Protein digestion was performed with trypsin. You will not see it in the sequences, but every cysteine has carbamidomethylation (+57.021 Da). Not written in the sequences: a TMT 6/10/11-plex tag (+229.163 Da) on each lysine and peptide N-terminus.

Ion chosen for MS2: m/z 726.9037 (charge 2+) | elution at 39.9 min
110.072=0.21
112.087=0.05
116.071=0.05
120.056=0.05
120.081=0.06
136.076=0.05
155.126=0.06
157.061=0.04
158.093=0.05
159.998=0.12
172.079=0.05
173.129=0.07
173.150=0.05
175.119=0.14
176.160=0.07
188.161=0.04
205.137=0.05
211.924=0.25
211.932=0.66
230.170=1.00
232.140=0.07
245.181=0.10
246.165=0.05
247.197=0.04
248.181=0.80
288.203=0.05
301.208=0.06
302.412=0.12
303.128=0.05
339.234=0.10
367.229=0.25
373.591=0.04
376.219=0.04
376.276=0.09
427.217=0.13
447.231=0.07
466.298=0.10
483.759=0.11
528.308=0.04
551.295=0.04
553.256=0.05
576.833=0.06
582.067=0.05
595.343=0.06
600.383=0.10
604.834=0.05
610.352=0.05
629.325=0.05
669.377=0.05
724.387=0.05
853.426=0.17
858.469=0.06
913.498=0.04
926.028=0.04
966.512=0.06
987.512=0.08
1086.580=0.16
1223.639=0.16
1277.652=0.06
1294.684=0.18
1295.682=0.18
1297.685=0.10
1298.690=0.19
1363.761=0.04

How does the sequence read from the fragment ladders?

The precursor ion at m/z 726.9037 carries charge 2+, so its neutral mass is 1451.793 Da.

Starting from water plus a proton (19.018), the y series reads from the C-terminus:
y1 175.119: +156.101 = R
y2 232.140: +57.021 = G
y 600.383: +368.243 = residues not identified by this step
y 858.469: +258.086 = possibly E + E
y 987.512: +129.043 = E
y 1086.580: +99.068 = V
What is left from the last y ion to MH+: 366.22 = H with the terminal +229.16

Reading from the N-terminal end, the b series starts at a proton (1.007):
b1 367.229: +366.222 = H with the terminal +229.16
b2 466.298: +99.069 = V
b3 595.343: +129.045 = E
b4 724.387: +129.044 = E
b5 853.426: +129.039 = E
b6 966.512: +113.086 = L/I

From b 966.512, y 232.140 and the neutral mass: 255.16 = a gap (could be R + V, in either order)

Result: HVEEEL[255.16]GR, incomplete where a mass is shown. I and L are not distinguished.

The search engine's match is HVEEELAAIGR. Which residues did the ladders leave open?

The gap of 255.16 is AAI, calculated 255.158.
Its calculated mass is 1451.794 Da, and the precursor gives 1451.793.

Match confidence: 99%
Ions assigned: 110.072 [immonium H] | 112.087 [immonium R-NH3] | 158.093 [y1-NH3] | 175.119 [y1] | 230.170 [intact tag] | 232.140 [y2] | 339.234 [a1] | 367.229 [b1] | 427.217 [b5++] | 466.298 [b2] | 483.759 [b6++] | 595.343 [b3] | 600.383 [y6] | 724.387 [b4] | 853.426 [b5] | 858.469 [y8] | 966.512 [b6] | 987.512 [y9] | 1086.580 [y10]